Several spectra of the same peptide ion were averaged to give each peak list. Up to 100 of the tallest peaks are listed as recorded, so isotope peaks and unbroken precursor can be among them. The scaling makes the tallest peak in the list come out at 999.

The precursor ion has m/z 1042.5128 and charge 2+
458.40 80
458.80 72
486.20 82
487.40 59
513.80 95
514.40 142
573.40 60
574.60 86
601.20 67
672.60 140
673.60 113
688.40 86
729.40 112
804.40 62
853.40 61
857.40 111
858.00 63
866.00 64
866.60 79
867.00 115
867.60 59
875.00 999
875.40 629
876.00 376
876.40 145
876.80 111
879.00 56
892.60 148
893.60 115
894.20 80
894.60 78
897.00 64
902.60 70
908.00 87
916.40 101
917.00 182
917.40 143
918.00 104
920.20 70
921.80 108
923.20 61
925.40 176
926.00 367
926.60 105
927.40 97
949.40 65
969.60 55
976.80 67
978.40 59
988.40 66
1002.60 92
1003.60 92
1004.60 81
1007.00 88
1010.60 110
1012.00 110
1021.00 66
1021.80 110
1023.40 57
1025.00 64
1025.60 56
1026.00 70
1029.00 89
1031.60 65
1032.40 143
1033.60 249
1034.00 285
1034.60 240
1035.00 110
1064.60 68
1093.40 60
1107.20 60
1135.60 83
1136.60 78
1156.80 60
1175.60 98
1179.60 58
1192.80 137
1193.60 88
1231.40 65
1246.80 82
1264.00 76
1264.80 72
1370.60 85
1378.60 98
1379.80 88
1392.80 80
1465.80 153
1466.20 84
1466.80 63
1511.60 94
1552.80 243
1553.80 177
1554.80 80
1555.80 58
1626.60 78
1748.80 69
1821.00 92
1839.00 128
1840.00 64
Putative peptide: AYTPVSSDQDQGYVDLVVK (almost certain)
Modifications: none | Chemical formula: C92H142N22O33 | Monoisotopic mass: 2083.0110 Da | Backbone bonds with an ion: 12 of 18 | Protein: NADH-cytochrome b5 reductase 2 (cyb5r2, Q0P487)
Peak identities:
- y4, 458.40
- y5, 573.40
- y6, 672.60
- y8, 892.60
- y10, 1135.60
- y12, 1378.60
- y13, 1465.80
- y14, 1552.80
- y16++, 875.00
- y18++, 1007.00
- b9, 949.40
- b10, 1064.60
- b11, 1192.80
- b14, 1511.60
- b15, 1626.60
- b17, 1839.00
- y9-H2O, 1002.60
- y9-NH3, 1003.60
- y11-NH3, 1246.80
- b5-H2O, 514.40
- b7-H2O, 688.40
- b11-NH3, 1175.60
- b17-H2O, 1821.00
- precursor-H2O++, 1033.60
- y14 isotope, 1553.80
- b17 isotope, 1840.00

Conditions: Biological source: Danio rerio. Tandem mass spectra were obtained by CID. Fragment m/z values are accurate only to about 0.5.